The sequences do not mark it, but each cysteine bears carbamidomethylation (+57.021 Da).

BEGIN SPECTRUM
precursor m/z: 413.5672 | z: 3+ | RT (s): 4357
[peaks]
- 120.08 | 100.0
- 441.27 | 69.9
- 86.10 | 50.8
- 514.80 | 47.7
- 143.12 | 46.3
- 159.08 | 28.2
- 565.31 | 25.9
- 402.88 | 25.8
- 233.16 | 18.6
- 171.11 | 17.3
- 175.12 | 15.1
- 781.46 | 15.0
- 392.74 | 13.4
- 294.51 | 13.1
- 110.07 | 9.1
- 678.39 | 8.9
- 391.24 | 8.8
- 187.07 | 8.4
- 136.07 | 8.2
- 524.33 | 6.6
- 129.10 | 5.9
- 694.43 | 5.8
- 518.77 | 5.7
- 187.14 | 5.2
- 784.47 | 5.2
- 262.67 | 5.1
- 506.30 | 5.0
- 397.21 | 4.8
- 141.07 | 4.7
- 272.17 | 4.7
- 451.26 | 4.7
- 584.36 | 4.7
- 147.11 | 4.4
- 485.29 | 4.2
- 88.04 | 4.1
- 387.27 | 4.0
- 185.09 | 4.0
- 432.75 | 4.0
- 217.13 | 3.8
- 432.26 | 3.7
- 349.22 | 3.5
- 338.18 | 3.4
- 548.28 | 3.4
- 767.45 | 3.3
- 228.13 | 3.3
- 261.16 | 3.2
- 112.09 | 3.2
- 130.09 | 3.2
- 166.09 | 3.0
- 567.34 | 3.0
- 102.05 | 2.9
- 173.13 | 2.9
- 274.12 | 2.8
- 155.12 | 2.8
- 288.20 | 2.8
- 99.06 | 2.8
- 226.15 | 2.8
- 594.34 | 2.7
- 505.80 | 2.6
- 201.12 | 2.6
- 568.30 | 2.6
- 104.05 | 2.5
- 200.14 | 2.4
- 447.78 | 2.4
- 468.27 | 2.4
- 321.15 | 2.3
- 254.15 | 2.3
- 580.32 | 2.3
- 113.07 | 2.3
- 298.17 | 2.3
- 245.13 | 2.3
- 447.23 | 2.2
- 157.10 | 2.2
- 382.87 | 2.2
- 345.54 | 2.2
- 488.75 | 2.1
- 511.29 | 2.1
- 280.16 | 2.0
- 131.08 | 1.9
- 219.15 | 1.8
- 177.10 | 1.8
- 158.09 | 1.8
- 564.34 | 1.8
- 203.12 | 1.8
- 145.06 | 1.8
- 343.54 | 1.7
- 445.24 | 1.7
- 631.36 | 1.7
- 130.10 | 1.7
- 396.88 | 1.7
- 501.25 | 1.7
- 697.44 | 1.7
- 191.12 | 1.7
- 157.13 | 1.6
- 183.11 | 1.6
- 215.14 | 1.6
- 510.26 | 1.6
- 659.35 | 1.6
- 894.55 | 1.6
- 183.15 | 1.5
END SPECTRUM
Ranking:
1) DAGTISGLHVLR | 0.99
Modifications: none | Chemical formula: C53H91N17O17 | Calculated monoisotopic mass: 1237.6779 Da | Matched intensity: 22% | Backbone bonds with an ion: 8 of 11 | Protein match: Heat shock protein family A (Hsp70) member 8b (HSPA8, A0A671X7J1) | Organism: Sparus aurata | Measured neutral mass: 1237.680 Da | Residues the ladder does not order: D1-A2, G3-T4, G7-L8
Annotation:
175.12,y1 +R
288.20,y2 +L
387.27,y3 +V
524.33,y4 +H
262.67,y4 2+
694.43,y6 +GL
781.46,y7 +S
391.24,y7 2+
894.55,y8 +I
447.78,y8 2+
187.07,b2 +DA
158.09,y1-NH3
88.04,a1
159.08,a2
86.10,imm. L/I
110.07,imm. H
112.09,imm. R-NH3

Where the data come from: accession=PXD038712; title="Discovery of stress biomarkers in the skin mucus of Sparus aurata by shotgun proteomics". In terms of species, the sample is from Sparus aurata. Recorded for this sample: material: skin mucus; treatment: repeated net-handling. Digestion enzyme: trypsin. Instrument used: Q Exactive.